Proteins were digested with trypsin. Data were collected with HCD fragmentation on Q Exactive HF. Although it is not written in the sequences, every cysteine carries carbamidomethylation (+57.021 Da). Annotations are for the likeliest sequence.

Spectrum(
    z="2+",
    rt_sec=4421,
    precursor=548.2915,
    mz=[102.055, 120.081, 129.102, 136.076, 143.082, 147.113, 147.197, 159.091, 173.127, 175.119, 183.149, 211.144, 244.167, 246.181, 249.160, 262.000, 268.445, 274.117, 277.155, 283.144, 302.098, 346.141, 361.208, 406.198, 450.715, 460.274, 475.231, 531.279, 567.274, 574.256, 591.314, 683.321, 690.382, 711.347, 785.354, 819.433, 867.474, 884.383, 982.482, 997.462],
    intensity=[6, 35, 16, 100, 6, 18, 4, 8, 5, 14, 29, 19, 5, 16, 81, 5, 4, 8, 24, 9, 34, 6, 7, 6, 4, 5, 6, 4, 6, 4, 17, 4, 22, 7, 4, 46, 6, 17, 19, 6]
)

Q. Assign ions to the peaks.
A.
mz,ion
147.11,y1
246.18,y2
361.21,y3
460.27,y4
591.31,y5
690.38,y6
819.43,y7
982.48,y8
277.16,b2
406.20,b3
129.10,y1-H2O
249.16,a2
346.14,internal MVD
102.06,imm E
136.08,imm Y

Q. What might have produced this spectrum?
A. LYEVMVDVK
Posterior probability: 99%
Other candidates: none

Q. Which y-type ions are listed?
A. y1, y2, y3, y4, y5, y6, y7 and y8.

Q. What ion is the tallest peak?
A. The peak at m/z 136.076 is imm Y: the immonium ion of tyrosine.